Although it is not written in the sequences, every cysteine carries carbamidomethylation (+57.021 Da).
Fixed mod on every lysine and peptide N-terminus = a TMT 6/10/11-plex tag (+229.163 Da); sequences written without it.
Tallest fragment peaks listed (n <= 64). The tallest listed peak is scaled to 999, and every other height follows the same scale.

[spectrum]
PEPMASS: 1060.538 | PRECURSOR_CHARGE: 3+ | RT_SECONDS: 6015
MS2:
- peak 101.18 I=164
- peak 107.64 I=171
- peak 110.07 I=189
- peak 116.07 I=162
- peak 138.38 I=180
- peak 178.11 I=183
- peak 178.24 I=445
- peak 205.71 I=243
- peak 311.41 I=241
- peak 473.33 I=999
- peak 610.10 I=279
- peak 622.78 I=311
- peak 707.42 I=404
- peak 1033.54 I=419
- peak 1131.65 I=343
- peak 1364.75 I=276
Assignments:
y2 +PK: 473.33
y4 +AY: 707.42
b8: 1033.54
y8-64: 1131.65
imm H: 110.07
Plausible peptides:
#1 EGGQYGLVAACAAGGQGHAM[+15.9949]IVEAYPK	60%
Neutral mass: 3178.592 Da

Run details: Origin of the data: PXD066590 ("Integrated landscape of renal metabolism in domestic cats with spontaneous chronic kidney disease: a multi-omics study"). The sample was taken from Felis catus. The sample: material: kidney cortex. The digestion used trypsin. Instrument of acquisition: Orbitrap Fusion Lumos.